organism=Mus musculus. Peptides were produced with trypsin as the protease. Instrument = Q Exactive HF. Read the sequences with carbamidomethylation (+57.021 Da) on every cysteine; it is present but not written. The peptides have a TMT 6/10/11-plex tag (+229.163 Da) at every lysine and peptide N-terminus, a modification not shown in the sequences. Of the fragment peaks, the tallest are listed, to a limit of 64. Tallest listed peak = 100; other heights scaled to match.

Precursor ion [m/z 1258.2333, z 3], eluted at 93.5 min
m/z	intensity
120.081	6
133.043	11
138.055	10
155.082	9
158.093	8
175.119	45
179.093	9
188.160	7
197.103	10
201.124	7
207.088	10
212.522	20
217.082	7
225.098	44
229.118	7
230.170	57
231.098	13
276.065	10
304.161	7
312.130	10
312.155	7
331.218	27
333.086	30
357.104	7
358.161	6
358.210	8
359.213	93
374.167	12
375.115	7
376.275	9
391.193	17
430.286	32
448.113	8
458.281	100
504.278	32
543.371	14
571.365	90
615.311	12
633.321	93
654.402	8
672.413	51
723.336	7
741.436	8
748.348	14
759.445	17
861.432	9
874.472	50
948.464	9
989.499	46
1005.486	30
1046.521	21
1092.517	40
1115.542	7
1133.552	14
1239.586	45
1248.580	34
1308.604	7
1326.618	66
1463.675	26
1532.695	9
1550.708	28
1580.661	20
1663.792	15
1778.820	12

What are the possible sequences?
{"EVITSDDGSDCGDATELDISHSFSGSLDELSER": 0.99}

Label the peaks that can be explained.
120.08  immonium F
133.04  immonium C(cam)
158.09  y1-17
175.12  y1
197.10  SH-28 internal
201.12  IS internal
207.09  SH-18 internal
217.08  SE internal
225.10  SH internal
229.12  LD internal
230.17  whole tag
231.10  TE internal
276.07  DC internal
304.16  y2
312.13  SHS internal
331.22  a1
333.09  DCG internal
358.16  ELD internal
359.21  b1
374.17  y3-17
375.12  SDDG internal
391.19  y3
430.29  a2
448.11  DCGD internal
458.28  b2
504.28  y4
543.37  a3
571.37  b3
615.31  y5-18
633.32  y5
654.40  b4-18
672.41  b4
723.34  y13-18^2
741.44  b5-18
748.35  y6
759.45  b5
861.43  y7
874.47  b6
948.46  y8
989.50  b7
1005.49  y9
1046.52  b8
1092.52  y10
1115.54  b9-18
1133.55  b9
1239.59  y11
1248.58  b10
1308.60  y12-18
1326.62  y12
1463.68  y13
1532.70  y14-18
1550.71  y14
1580.66  b13
1663.79  y15
1778.82  y16

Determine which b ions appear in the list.
b1, b2, b3, b4, b5, b6, b7, b8, b9, b10 and b13.

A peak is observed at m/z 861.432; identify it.
The peak at m/z 861.432 comes from y7, that is, the last 7 residues (LDELSER), charge 1+.